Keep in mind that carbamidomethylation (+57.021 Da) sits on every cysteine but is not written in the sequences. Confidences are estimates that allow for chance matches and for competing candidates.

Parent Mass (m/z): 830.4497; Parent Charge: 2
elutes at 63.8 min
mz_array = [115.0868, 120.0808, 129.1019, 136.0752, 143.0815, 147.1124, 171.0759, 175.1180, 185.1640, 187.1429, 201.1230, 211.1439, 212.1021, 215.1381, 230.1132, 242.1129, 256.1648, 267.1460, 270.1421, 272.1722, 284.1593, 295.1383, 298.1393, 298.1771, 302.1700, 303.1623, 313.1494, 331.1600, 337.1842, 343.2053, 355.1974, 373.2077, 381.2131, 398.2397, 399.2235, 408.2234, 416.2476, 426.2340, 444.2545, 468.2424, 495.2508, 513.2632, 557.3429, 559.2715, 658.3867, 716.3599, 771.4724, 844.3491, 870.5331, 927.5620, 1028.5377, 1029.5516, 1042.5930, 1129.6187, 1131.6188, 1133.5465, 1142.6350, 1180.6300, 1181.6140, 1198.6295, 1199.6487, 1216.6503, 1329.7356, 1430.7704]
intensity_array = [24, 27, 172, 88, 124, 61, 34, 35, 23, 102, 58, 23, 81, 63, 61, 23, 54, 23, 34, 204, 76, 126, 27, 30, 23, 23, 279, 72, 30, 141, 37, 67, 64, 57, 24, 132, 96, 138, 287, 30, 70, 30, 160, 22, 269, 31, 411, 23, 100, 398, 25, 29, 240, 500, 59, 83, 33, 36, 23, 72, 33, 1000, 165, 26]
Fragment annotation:
mz,ion
115.0868,a2
143.0815,b2
175.1180,y1
187.1429,internal-TL-CO
201.1230,internal-LS
212.1021,b3-H2O
215.1381,internal-TL
230.1132,b3
270.1421,internal-TAP
272.1722,y2
284.1593,internal-STL-H2O
302.1700,internal-STL
313.1494,b4-H2O
331.1600,b4
343.2053,y3
373.2077,internal-ASTL
426.2340,b5-H2O
444.2545,y4
513.2632,b6-H2O
557.3429,y5
658.3867,y6
771.4724,y7
870.5331,y8
927.5620,y9
1042.5930,y10
1129.6187,y11
1198.6295,b13-H2O
1199.6487,y12-NH3
1216.6503,b13
1329.7356,y13
1430.7704,y14
Putative peptide: AASTLSSDGVLTITAPR (prob. 0.99)
Chemical formula: C70H122N20O26
Monoisotopic mass: 1658.8839 Da
Precursor mass error: +0.6 ppm
Share of listed intensity explained: 76%
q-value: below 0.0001
From protein: SHSP domain-containing protein (A0A7M7G5L9)
Protein positions: 137-153
Protein's organism: Nasonia vitripennis
Measured neutral mass: 1658.885 Da
Stretches of unproven order: L5-S6

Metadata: Taxon: Nasonia vitripennis. Proteolysis: trypsin. Source instrument: Q Exactive HF.